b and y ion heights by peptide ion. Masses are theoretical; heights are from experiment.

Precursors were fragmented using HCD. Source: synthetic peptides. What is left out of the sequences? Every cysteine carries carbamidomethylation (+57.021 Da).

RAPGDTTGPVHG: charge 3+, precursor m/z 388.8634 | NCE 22
205.113 / 7 (y4^2)
213.098 / 53 (y2)
228.146 / 11 (b2)
284.148 / 9 (y6^2)
334.672 / 8 (y7^2)
382.220 / 24 (b4)
409.219 / 33 (y4)
466.241 / 100 (y5)
497.247 / 88 (b5)
567.289 / 48 (y6)
598.294 / 33 (b6)
668.336 / 8 (y7)

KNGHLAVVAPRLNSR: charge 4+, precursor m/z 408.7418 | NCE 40
175.119 / 100 (y1)
219.116 / 3 (b4^2)
262.151 / 8 (y2)
311.177 / 6 (b6^2)
371.720 / 10 (y6^2)
407.238 / 12 (y7^2)
437.226 / 28 (b4)
456.772 / 24 (y8^2)
489.278 / 11 (y4)
501.955 / 15 (y14^3)
506.307 / 23 (y9^2)
541.825 / 43 (y10^2)
598.367 / 20 (y11^2)

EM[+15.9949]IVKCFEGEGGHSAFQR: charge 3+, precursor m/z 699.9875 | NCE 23
175.119 / 30 (y1)
277.085 / 52 (b2)
373.191 / 46 (y6^2)
390.169 / 36 (b3)
401.701 / 12 (y7^2)
430.212 / 100 (y8^2)
450.246 / 13 (y3)
489.238 / 17 (b4)
521.283 / 34 (y4)
523.244 / 85 (y10^2)
587.765 / 17 (y11^2)
608.315 / 88 (y5)
661.300 / 13 (y12^2)
741.315 / 83 (y13^2)
745.374 / 15 (y6)
745.824 / 41 (b13^2)
789.340 / 18 (b14^2)
802.395 / 13 (y7)
805.362 / 77 (y14^2)
854.897 / 82 (y15^2)
859.417 / 53 (y8)
911.439 / 95 (y16^2)
962.422 / 18 (b17^2)
1239.538 / 15 (b10)

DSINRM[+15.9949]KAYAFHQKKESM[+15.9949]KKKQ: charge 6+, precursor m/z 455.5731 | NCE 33
138.089 / 4 (y2^2)
147.076 / 100 (y1)
203.066 / 35 (b2)
266.184 / 3 (y4^2)
275.171 / 31 (y2)
339.702 / 4 (y5^2)
341.527 / 2 (y8^3)
383.218 / 20 (y6^2)
384.225 / 10 (y9^3)
403.266 / 18 (y3)
426.911 / 10 (y10^3)
447.739 / 15 (y7^2)
466.735 / 6 (b8^2)
472.598 / 67 (y11^3)
511.787 / 20 (y8^2)
521.621 / 31 (y12^3)
531.361 / 9 (y4)
545.300 / 48 (y13^3)
575.834 / 22 (y9^2)
599.654 / 34 (y14^3)
623.333 / 24 (y15^3)
639.864 / 14 (y10^2)
708.393 / 11 (y11^2)
765.429 / 6 (y6)
781.927 / 4 (y12^2)
817.446 / 5 (y13^2)
894.471 / 4 (y7)

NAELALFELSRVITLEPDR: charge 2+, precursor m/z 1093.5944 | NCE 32
175.119 / 100 (y1)
186.087 / 15 (b2)
315.130 / 15 (b3)
387.199 / 98 (y3)
428.214 / 5 (b4)
499.251 / 19 (b5)
516.241 / 7 (y4)
612.335 / 4 (b6)
649.875 / 19 (y11^2)
730.373 / 13 (y6)
843.457 / 6 (y7)
936.533 / 29 (y16^2)
942.525 / 6 (y8)
1036.573 / 5 (y18^2)
1456.816 / 5 (b13)
1799.990 / 18 (b16)

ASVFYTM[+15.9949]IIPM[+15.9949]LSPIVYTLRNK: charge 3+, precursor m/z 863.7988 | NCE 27
258.145 / 17 (b3)
405.213 / 20 (b4)
552.332 / 14 (y9^2)
595.848 / 12 (y10^2)
774.434 / 100 (y13^2)
794.452 / 8 (y6)
830.976 / 42 (y14^2)
887.518 / 22 (y15^2)
961.036 / 29 (y16^2)
1011.560 / 44 (y17^2)
1042.528 / 11 (b9)
1093.092 / 29 (y18^2)
1103.657 / 25 (y9)
1166.626 / 15 (y19^2)
1190.689 / 10 (y10)
1547.861 / 20 (y13)